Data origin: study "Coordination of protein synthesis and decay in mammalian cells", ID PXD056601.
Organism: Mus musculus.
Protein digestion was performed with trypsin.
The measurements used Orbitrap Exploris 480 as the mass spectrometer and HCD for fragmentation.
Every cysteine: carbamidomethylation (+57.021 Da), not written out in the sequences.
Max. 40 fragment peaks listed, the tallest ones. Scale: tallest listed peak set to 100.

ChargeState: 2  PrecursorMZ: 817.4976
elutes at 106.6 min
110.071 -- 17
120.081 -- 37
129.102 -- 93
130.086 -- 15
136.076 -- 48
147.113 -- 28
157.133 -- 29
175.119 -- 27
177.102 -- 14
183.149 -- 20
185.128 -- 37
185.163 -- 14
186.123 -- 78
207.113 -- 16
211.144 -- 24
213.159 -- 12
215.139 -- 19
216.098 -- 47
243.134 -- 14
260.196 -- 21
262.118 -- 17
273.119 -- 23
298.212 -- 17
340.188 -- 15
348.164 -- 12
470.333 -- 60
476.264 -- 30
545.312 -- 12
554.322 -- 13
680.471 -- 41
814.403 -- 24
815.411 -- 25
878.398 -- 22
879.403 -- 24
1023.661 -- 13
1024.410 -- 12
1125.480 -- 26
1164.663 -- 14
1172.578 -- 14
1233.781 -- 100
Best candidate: SQGKPIELTPLPLLK 99%
Molecular formula: C76H132N18O21
Calculated mass: 1632.9814 Da
Explained intensity: 42%
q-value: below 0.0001
Protein match: Serine/threonine-protein phosphatase 2A 56 kDa regulatory subunit epsilon isoform (Ppp2r5e, Q61151)
Position in protein: 38-52
Observed mass: 1632.981 Da
Peak identities: 147.113 is y1, 260.196 is y2, 470.333 is y4, 680.471 is y6, 1233.781 is y11, 216.098 is b2, 273.119 is b3, 1164.663 is b11, 129.102 is y1-H2O, 130.086 is y1-NH3, 340.188 is internal PIE, 554.322 is internal PIELT